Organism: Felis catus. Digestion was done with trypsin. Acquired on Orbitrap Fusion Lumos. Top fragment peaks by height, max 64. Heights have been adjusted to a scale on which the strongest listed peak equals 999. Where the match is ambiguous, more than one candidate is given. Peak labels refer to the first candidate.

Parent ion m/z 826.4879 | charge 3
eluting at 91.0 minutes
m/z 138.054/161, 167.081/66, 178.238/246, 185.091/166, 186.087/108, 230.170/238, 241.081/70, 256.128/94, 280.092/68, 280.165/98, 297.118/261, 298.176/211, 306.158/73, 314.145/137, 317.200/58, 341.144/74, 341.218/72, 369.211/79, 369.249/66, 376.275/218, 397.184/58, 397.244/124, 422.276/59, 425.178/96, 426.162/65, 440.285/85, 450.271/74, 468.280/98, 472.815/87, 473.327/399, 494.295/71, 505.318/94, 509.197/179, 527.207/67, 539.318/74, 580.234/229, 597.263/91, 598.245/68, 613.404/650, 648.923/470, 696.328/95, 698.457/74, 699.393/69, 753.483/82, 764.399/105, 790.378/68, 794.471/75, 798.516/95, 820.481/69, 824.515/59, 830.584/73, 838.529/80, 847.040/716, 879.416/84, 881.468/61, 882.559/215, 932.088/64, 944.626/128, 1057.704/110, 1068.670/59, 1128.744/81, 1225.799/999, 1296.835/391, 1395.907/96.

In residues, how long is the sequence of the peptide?
The peptide has 20 residues.

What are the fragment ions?
376.28 [y1 +K(tmt)], 473.33 [y2 +P], 830.58 [y3 +K(tmt)], 944.63 [y4 +N], 472.82 [y4++], 1057.70 [y5 +L], 1128.74 [y6 +A], 1225.80 [y7 +P], 613.40 [y7++], 1296.84 [y8 +A], 648.92 [y8++], 1395.91 [y9 +V], 698.46 [y9++], 798.52 [y11++ +SL], 847.04 [y12++ +P], 882.56 [y13++ +A], 932.09 [y14++ +V], 186.09 [b2 +QG], 314.15 [b3 +Q], 838.53 [y12-NH3++], 297.12 [b3-NH3], 425.18 [b4-H2O], 426.16 [b4-NH3], 527.21 [b5-NH3], 597.26 [b6-H2O], 598.25 [b6-NH3], 696.33 [b7-H2O], 820.48 [parent-H2O+++], 167.08 [int(PS-H2O)], 185.09 [int(PS)], 256.13 [int(APS)], 280.17 [int(PSL-H2O)], 298.18 [int(PSL)], 369.21 [int(APSL)], 397.24 [int(PSLV)], 468.28 [int(PSLVA)], 753.48 [int(PALNK(tmt))], 230.17 [cleaved tag]

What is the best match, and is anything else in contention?
QGQETAVAPSLVAPALNK(tmt)PK(tmt) [almost certain, 99%]

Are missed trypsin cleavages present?
No missed cleavages.

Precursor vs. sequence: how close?
theoretical_mz=826.4879; error=0.0 ppm.

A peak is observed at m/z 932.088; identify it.
The ion observed at m/z 932.088 is y14++. It represents the last 14 residues (VAPSLVAPALNKPK), charge 2+.

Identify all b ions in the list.
b2 and b3.